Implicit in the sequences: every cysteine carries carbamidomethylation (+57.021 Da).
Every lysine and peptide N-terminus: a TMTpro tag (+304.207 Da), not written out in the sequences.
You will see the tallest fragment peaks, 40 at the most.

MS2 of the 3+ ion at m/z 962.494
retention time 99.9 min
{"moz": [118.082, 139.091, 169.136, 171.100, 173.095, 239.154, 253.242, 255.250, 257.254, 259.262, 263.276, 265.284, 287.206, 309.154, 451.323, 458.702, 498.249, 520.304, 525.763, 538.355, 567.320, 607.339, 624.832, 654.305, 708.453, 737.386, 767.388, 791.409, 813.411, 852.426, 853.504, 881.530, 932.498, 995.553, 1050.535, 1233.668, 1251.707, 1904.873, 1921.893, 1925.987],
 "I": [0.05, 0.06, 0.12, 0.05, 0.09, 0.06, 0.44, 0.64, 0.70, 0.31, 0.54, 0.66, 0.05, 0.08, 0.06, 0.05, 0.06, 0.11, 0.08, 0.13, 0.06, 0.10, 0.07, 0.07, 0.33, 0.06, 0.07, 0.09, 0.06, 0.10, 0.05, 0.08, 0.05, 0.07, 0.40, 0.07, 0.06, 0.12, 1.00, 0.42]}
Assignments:
451.32 → y1
538.36 → y2
708.45 → y4
1251.71 → y10
520.30 → b2
607.34 → b3
791.41 → b5
1050.54 → b7
1233.67 → y10-H2O
Peptide: QSSPSCVPVAETSSIGNGDGISK
ID confidence: 0.90
Share of listed intensity explained: 18%
Precursor neutral mass: 2884.460 Da
Order not fixed by the main ion series: Q1-S2, P4-S5, C6-V7, P8-S13, S14-D19, G20-I21

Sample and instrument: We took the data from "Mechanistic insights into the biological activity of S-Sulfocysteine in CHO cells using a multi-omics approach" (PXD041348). Sample species: Cricetulus griseus. Recorded for this sample: run type: fraction series; strain: CHO-K1 GS; material: cells; extract: tryptic peptides, high pH reversed-phase fraction; fraction: fraction 2. Proteolytic enzyme: trypsin. The spectra were recorded on timsTOF Pro.